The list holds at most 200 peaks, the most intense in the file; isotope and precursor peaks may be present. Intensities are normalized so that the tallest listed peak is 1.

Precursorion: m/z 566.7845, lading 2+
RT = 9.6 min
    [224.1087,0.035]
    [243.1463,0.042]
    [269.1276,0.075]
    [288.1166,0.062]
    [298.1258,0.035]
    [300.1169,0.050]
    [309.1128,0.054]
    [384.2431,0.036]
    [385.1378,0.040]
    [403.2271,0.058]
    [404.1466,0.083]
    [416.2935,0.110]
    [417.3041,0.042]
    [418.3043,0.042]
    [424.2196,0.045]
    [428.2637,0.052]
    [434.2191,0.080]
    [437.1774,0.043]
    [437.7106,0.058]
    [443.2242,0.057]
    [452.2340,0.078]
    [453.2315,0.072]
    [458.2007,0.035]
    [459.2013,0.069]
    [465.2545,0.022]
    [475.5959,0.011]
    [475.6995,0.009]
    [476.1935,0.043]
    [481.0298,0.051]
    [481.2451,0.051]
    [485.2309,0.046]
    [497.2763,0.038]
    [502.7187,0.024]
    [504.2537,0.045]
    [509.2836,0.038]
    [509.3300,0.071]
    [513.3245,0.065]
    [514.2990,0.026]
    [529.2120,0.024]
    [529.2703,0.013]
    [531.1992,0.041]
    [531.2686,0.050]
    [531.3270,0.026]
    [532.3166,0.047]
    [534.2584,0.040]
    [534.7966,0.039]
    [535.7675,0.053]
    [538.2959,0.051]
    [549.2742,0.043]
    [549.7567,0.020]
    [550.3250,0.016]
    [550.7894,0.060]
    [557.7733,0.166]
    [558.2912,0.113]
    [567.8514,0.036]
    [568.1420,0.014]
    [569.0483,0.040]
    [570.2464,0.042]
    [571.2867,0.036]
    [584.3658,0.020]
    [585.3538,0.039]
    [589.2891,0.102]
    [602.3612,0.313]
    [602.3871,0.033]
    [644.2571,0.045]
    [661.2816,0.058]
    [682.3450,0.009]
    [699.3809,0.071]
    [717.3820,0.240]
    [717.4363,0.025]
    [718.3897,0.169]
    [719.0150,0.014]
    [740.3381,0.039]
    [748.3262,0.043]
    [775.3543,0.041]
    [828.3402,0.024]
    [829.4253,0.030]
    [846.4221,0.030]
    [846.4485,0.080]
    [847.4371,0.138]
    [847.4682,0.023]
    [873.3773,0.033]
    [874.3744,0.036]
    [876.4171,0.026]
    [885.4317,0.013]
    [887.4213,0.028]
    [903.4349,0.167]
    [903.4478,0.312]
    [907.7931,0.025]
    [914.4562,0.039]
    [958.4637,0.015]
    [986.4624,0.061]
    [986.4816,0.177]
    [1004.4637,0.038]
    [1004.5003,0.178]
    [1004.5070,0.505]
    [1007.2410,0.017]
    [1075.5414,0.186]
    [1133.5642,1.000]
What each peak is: 416.29: y3 +RLK, 531.33: y4 +D, 602.36: y5 +A, 717.38: y6 +D, 846.42: y7 +E, 903.45: y8 +G, 452.23: y8(2+), 1004.50: y9 +T, 1075.54: y10 +A, 531.20: b6, 873.38: b9 +ADR, 986.46: b10 +L, 513.32: y4-18, 514.30: y4-17, 699.38: y6-18, 885.43: y8-18, 443.22: y8-18(2+), 986.48: y9-18, 529.27: y10-18(2+), 269.13: b4-18, 958.46: a10, 557.77: p-18(2+), 288.12: internal-TGE, 458.20: internal-DADR, 718.39: y6 iso1, 874.37: b9 iso1
Interpretation: GATGEDADRLK
Confidence: 99%
Modifications: none
Elemental formula: C45H77N15O19
Calculated mass: 1131.5520 Da
Error: +2.1 ppm
Backbone bonds with an ion: 10 of 10
Source protein: HlyD family secretion protein (BruAb1_0317, Q57F67)
Residues whose order the peaks leave open: none

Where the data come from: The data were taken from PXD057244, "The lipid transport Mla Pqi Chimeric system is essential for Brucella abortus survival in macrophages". The specimen is from Brucella abortus. The sample: material: cell lysate; extract: Strep-tag affinity pull-down of MpcA (MagStrep XT beads). Proteolysis was carried out with trypsin. For these measurements the instrument was timsTOF Pro.